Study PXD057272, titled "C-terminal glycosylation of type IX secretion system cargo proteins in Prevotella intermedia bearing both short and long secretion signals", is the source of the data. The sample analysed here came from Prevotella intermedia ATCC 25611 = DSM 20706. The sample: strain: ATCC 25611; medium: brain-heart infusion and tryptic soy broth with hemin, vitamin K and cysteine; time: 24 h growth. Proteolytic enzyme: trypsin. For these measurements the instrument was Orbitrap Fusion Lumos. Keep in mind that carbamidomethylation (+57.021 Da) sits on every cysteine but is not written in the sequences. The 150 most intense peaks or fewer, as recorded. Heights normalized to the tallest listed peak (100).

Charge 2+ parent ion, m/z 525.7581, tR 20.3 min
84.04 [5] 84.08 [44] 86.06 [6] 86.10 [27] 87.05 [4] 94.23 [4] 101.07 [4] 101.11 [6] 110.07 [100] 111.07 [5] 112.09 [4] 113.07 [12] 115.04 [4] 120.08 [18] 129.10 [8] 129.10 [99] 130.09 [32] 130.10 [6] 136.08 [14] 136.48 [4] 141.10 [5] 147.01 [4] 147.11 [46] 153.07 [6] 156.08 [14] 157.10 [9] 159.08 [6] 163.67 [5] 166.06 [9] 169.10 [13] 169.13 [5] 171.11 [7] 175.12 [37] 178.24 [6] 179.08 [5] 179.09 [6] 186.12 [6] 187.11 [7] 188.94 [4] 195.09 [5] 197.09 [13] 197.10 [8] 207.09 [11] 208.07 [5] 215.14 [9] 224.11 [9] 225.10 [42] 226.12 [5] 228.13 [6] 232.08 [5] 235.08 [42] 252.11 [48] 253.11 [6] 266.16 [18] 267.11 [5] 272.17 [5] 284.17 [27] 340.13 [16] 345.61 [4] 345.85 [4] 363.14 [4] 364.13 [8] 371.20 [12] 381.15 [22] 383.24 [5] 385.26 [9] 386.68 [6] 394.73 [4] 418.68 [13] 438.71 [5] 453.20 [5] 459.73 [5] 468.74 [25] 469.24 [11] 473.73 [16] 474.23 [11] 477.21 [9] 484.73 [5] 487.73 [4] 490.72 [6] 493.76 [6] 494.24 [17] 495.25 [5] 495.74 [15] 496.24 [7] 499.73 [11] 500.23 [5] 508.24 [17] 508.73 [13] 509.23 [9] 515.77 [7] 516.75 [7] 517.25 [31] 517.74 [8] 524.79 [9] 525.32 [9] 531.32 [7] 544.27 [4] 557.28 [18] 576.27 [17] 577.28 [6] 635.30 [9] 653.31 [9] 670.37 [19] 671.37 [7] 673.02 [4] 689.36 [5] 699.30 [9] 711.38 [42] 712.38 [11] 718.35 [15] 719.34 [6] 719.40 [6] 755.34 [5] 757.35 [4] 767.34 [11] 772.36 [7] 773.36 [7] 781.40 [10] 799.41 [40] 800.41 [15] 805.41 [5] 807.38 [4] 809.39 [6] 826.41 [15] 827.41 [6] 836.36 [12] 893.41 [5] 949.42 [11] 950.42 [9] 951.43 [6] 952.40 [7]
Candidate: NHEIWSHK (prob. 0.99)
Modified residues: none | Explained intensity: 48% | Bonds covered: 7 of 7 | Neutral mass: 1049.502 Da
Annotation: 84.04 [imm E-18], 84.08 [imm K-17], 86.10 [imm L/I], 87.05 [a1], 101.11 [imm K], 110.07 [imm H], 111.07 [imm H 13C], 129.10 [y1-18], 130.09 [y1-17], 130.10 [y1-18 13C], 147.11 [y1], 224.11 [a2], 235.08 [b2-17], 252.11 [b2], 253.11 [b2 13C], 266.16 [y2-18], 284.17 [y2], 363.14 [b3-18], 364.13 [b3-17], 371.20 [y3], 381.15 [b3], 459.73 [y7-18^2+], 468.74 [y7^2+], 469.24 [y7^2+ 13C], 477.21 [b4-17], 494.24 [b4], 516.75 [precursor-18^2+], 517.25 [precursor-17^2+], 557.28 [y4], 670.37 [y5], 671.37 [y5 13C], 767.34 [b6], 781.40 [y6-18], 799.41 [y6], 800.41 [y6 13C]